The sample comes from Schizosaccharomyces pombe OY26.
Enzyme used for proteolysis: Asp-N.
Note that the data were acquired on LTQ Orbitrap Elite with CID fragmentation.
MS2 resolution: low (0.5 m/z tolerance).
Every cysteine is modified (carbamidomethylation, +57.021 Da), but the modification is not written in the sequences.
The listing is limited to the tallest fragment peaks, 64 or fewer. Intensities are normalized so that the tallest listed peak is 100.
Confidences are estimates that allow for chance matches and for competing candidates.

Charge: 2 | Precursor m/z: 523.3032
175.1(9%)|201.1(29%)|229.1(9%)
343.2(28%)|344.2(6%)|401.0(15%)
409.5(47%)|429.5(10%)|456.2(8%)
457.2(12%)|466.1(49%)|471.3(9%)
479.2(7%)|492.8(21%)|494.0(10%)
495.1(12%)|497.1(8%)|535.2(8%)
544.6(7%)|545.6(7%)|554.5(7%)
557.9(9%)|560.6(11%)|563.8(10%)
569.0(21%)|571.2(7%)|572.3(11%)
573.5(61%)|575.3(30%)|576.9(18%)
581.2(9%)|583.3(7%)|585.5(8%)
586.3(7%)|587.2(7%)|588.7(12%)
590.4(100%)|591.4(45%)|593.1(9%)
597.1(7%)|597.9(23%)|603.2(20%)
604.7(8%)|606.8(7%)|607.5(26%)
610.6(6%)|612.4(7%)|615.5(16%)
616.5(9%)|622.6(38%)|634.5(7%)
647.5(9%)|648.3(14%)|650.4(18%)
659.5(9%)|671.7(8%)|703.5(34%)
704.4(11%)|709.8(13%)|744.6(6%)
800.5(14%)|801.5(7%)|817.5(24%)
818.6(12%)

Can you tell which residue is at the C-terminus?
Arginine [R].

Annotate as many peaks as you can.
y_1 = 175.1; a_2 = 201.1; b_2 = 229.1; b_3 = 343.2; y_7(2+) = 409.5; b_4 = 456.2; y_8(2+) = 466.1; y_5 = 590.4; y_5 iso1 = 591.4; b_6-H2O = 612.4; y_6 = 703.5; y_6 iso1 = 704.4; y_7-NH3 = 800.5; y_7-NH3 iso1 = 801.5; y_7 = 817.5; y_7 iso1 = 818.6

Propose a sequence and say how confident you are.
DLNLSSIKR
Conf.: 99%